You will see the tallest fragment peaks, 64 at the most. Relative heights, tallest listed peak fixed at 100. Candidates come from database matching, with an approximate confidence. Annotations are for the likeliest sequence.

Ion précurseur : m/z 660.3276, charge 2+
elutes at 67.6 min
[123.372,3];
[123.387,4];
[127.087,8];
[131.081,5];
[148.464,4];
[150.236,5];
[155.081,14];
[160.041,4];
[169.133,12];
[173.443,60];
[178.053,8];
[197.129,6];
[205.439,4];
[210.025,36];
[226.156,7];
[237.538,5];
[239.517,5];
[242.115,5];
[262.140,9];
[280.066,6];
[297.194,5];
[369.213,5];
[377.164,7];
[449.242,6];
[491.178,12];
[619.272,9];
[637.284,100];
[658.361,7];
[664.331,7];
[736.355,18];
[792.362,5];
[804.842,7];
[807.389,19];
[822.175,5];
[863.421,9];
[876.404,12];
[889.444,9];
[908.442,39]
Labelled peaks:
y5: 637.284
y8: 908.442
y7: 807.389
y6: 736.355
int GP: 155.081
int PYDD: 491.178
int PV-CO: 169.133
y2: 262.140
y5-H2O: 619.272
int GP-CO: 127.087
y3: 377.164
int PV: 197.129
int PVTA: 369.213
a2: 131.081
Proposed peptide: SAGPVTAVPYDDK (very high, 99%)
Elemental formula: C58H90N14O21
Calculated monoisotopic mass: 1318.6405 Da
Mass error: +0.1 ppm
Intensity explained: 54%
Bond coverage: 6 of 12
Protein match: Tudor domain-containing protein 3 (Tdrd3, Q91W18)
Position in protein: 604-616

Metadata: The sample under study is from Mus musculus. Proteins were cut into peptides with trypsin. The experiment used HCD for fragmentation.